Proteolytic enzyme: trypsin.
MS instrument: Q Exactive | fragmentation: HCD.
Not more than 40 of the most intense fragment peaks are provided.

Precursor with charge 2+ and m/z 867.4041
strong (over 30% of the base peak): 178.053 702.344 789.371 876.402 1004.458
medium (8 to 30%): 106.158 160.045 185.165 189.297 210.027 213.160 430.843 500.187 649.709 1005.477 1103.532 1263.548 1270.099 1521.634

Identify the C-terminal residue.
R = arginine.

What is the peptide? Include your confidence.
IVEEC(cam)VQSSPETAER, probability 99%

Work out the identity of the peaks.
* 185.17 = a2
* 213.16 = b2
* 702.34 = y6
* 789.37 = y7
* 876.40 = y8
* 1004.46 = y9
* 1103.53 = y10
* 1263.55 = y11
* 1521.63 = y13

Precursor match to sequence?
Error in ppm: -0.1 (calculated m/z 867.4042).

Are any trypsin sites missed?
No missed cleavages.